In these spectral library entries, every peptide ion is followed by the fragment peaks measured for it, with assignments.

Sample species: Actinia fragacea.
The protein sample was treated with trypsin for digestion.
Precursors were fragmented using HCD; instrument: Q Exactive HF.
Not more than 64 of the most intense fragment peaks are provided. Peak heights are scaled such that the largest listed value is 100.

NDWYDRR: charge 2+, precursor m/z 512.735
* 102.056 -> 5
* 110.072 -> 5
* 112.087 -> 14 [imm R-NH3]
* 120.081 -> 10
* 129.103 -> 23
* 130.066 -> 4
* 130.087 -> 4
* 136.076 -> 10 [imm Y]
* 147.113 -> 7
* 158.093 -> 4 [y_1-NH3]
* 159.092 -> 46 [imm W]
* 159.113 -> 19
* 166.114 -> 37
* 173.129 -> 13
* 175.119 -> 46 [y_1]
* 184.072 -> 7
* 185.056 -> 5
* 187.108 -> 10
* 187.145 -> 7
* 201.124 -> 6
* 202.082 -> 10 [a_2]
* 213.051 -> 4 [b_2-NH3]
* 215.139 -> 4
* 230.078 -> 20 [b_2]
* 272.159 -> 12
* 302.113 -> 4 [int DW]
* 312.178 -> 6
* 313.210 -> 10 [y_2-H2O]
* 314.193 -> 10 [y_2-NH3]
* 331.220 -> 36 [y_2]
* 355.125 -> 6
* 381.172 -> 13
* 389.685 -> 8 [y_5-NH3^2]
* 398.199 -> 100 [y_5^2]
* 409.219 -> 4
* 416.157 -> 15 [b_3]
* 429.221 -> 11 [y_3-NH3]
* 441.221 -> 5
* 448.151 -> 5
* 455.712 -> 7 [y_6^2]
* 460.705 -> 5
* 465.177 -> 6 [int DWY]
* 490.262 -> 4
* 495.708 -> 6
* 504.220 -> 30 [prec-NH3^2]
* 538.264 -> 4
* 540.290 -> 8
* 545.820 -> 5
* 546.320 -> 9
* 549.279 -> 4
* 592.284 -> 27 [y_4-NH3]
* 609.312 -> 5 [y_4]
* 619.303 -> 5
* 635.315 -> 4
* 636.316 -> 5
* 639.288 -> 6
* 710.280 -> 4
* 767.419 -> 5
* 778.363 -> 12 [y_5-NH3]
* 823.368 -> 5
* 837.411 -> 6
* 868.359 -> 11
* 893.390 -> 5 [y_6-NH3]
* 903.374 -> 4
Reliability: 0.99

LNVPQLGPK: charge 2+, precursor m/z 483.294
* 101.072 -> 4 [imm Q]
* 102.056 -> 9
* 104.053 -> 4
* 110.072 -> 8
* 120.081 -> 60
* 129.103 -> 18 [y_1-H2O]
* 130.087 -> 7 [y_1-NH3]
* 136.076 -> 20
* 141.103 -> 4
* 143.082 -> 4
* 143.118 -> 3
* 147.113 -> 14 [y_1]
* 155.118 -> 3
* 157.134 -> 3
* 159.077 -> 3
* 159.092 -> 3
* 169.098 -> 3
* 173.129 -> 11
* 175.119 -> 11
* 177.103 -> 5
* 183.113 -> 13
* 183.150 -> 3
* 186.124 -> 5
* 200.140 -> 10 [a_2]
* 201.124 -> 8
* 205.098 -> 3
* 207.113 -> 4
* 211.108 -> 16 [b_2-NH3]
* 215.140 -> 5
* 217.098 -> 5
* 226.119 -> 8 [int PQ]
* 228.135 -> 90 [b_2]
* 235.108 -> 7
* 240.135 -> 4
* 243.134 -> 3
* 244.166 -> 7 [y_2]
* 258.145 -> 5
* 263.103 -> 4
* 276.155 -> 4
* 282.182 -> 8
* 301.187 -> 13 [y_3]
* 320.195 -> 8 [y_6^2]
* 327.202 -> 4 [b_3]
* 339.203 -> 5 [int PQL]
* 379.209 -> 4
* 380.213 -> 4
* 396.225 -> 7 [int PQLG]
* 413.167 -> 3
* 414.271 -> 15 [y_4]
* 476.272 -> 7
* 500.356 -> 4
* 525.304 -> 3 [y_5-NH3]
* 542.331 -> 8 [y_5]
* 589.356 -> 4
* 629.398 -> 5
* 639.383 -> 100 [y_6]
* 704.383 -> 8
* 723.357 -> 3
* 738.451 -> 23 [y_7]
* 760.413 -> 4
* 792.456 -> 3
* 819.409 -> 11
* 835.476 -> 3 [y_8-NH3]
* 852.493 -> 10 [y_8]
Reliability: 0.99

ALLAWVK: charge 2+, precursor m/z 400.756
* 101.071 -> 2
* 102.056 -> 3
* 110.072 -> 3
* 120.081 -> 15
* 129.103 -> 10 [y_1-H2O]
* 130.066 -> 3
* 130.087 -> 5 [y_1-NH3]
* 132.081 -> 1
* 143.118 -> 4
* 147.113 -> 16 [y_1]
* 157.134 -> 100 [a_2]
* 158.093 -> 2
* 159.092 -> 39 [imm W]
* 171.150 -> 2
* 173.056 -> 1
* 175.119 -> 12
* 183.149 -> 4
* 185.092 -> 6
* 185.129 -> 33 [b_2]
* 185.165 -> 5
* 187.087 -> 3
* 199.181 -> 5 [int LL-CO]
* 201.124 -> 4
* 211.144 -> 1
* 213.087 -> 8
* 213.161 -> 1
* 215.139 -> 2
* 227.176 -> 3 [int LL]
* 228.171 -> 3 [y_2-H2O]
* 230.129 -> 1 [int AW-CO]
* 240.134 -> 1
* 242.150 -> 2
* 246.182 -> 23 [y_2]
* 254.150 -> 2
* 258.124 -> 13 [int AW]
* 258.160 -> 8 [int WV-CO]
* 260.197 -> 2
* 271.177 -> 2
* 286.156 -> 3 [int WV]
* 288.203 -> 3
* 298.213 -> 3 [b_3]
* 302.113 -> 1
* 303.786 -> 2
* 308.694 -> 2 [y_5^2]
* 326.188 -> 2
* 334.680 -> 1
* 335.180 -> 1
* 343.685 -> 30
* 357.193 -> 3 [int AWV]
* 371.208 -> 30 [int LAW]
* 418.995 -> 2
* 432.261 -> 19 [y_3]
* 441.269 -> 3
* 442.281 -> 5
* 470.277 -> 5 [int LAWV]
* 474.283 -> 25
* 503.297 -> 30 [y_4]
* 588.370 -> 2
* 589.309 -> 33
* 603.312 -> 2
* 616.382 -> 51 [y_5]
* 686.362 -> 25
* 701.451 -> 1
* 729.462 -> 4 [y_6]
Reliability: 0.99